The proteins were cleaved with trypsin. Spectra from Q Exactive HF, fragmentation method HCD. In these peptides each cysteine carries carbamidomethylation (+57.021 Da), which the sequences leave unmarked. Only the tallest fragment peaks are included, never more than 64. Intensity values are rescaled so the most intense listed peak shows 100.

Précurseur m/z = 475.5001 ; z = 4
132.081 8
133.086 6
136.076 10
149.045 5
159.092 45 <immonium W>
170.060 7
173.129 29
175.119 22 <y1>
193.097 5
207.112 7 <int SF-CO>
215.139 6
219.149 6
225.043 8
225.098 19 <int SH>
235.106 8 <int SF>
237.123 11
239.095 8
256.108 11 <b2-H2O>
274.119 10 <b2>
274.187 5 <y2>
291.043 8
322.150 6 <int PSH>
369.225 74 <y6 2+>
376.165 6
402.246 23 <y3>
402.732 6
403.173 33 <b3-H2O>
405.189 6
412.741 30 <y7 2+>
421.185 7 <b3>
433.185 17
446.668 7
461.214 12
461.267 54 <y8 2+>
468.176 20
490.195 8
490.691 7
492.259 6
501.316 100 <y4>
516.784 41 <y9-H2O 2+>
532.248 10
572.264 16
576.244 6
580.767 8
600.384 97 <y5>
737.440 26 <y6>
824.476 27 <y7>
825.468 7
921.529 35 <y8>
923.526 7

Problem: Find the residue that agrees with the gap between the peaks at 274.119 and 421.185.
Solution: The residue matching the gap of 147.066 is phenylalanine (F), residue mass 147.068.

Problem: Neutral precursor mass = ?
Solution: The value is 1897.971 Da, the product of (m/z − 1.00728) and 4.

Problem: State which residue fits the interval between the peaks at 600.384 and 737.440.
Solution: Measured gap 137.056 versus residue mass 137.059: a match to histidine (H).

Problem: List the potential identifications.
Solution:
1. WSFVESLEPSHVVQVR	confident, 99%